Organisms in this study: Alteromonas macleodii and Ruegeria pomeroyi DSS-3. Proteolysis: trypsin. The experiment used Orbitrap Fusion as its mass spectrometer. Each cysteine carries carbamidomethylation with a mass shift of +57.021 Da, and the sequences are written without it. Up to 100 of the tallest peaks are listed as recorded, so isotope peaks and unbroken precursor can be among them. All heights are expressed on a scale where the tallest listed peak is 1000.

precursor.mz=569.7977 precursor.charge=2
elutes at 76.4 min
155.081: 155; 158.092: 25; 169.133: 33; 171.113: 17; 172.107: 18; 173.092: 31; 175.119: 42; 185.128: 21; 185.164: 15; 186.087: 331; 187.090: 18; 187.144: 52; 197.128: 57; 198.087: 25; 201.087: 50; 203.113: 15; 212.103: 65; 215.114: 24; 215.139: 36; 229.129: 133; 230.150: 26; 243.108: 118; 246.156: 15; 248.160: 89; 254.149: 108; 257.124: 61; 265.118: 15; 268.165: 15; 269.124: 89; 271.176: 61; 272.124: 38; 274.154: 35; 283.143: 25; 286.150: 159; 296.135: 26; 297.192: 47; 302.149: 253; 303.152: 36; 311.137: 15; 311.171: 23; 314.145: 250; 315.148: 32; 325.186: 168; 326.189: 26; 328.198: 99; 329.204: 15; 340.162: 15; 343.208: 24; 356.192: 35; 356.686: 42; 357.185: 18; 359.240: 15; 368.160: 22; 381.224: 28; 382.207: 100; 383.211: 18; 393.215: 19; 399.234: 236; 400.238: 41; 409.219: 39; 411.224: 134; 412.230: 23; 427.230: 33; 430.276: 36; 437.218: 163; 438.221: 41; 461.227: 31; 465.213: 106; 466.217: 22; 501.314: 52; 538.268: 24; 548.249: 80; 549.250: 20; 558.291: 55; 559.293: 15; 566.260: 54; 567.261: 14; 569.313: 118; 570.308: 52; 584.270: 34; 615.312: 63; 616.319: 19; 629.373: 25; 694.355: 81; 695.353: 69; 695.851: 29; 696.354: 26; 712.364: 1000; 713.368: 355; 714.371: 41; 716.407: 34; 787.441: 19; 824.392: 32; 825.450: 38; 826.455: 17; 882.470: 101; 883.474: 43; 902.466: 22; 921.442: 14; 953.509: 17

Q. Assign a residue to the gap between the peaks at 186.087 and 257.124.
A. Gap 71.037: alanine (A), residue mass 71.037.

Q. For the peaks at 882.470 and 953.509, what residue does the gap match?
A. The two peaks differ by 71.039; this matches alanine (A), residue mass 71.037.

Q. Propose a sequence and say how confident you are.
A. AGGAGIPGFYTK - secure, 99%

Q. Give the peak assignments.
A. 155.081 is internal-PG; 158.092 is a3; 171.113 is internal-GI; 186.087 is b3; 187.090 is b3 iso1; 229.129 is a4; 230.150 is y2-H2O; 243.108 is internal-GGAG; 248.160 is y2; 257.124 is b4; 265.118 is internal-YT; 268.165 is internal-GIP; 283.143 is internal-FY-CO; 286.150 is a5; 296.135 is b5-H2O; 302.149 is internal-PGF; 303.152 is internal-PGF iso1; 311.137 is internal-FY; 314.145 is b5; 315.148 is b5 iso1; 325.186 is internal-GIPG; 326.189 is internal-GIPG iso1; 356.686 is y6++; 357.185 is y6++ iso1; 368.160 is internal-GFY; 393.215 is y3-H2O; 399.234 is a6; 400.238 is a6 iso1; 409.219 is b6-H2O; 411.224 is y3; 412.230 is y3 iso1; 427.230 is b6; 465.213 is internal-PGFY; 466.217 is internal-PGFY iso1; 558.291 is y4; 559.293 is y4 iso1; 566.260 is internal-PGFYT; 567.261 is internal-PGFYT iso1; 615.312 is y5; 616.319 is y5 iso1; 694.355 is y6-H2O; 695.353 is y6-H2O iso1; 696.354 is y6-H2O iso2; 712.364 is y6; 713.368 is y6 iso1; 714.371 is y6 iso2; 825.450 is y7; 826.455 is y7 iso1; 882.470 is y8; 883.474 is y8 iso1; 953.509 is y9

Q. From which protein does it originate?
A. 3-oxoadipate CoA-succinyl transferase, alpha subunit (dxnG, Q5LNX1, Ruegeria pomeroyi), residues 110 to 121.

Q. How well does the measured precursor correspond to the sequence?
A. The expected m/z is 569.7982, making the error -0.9 ppm.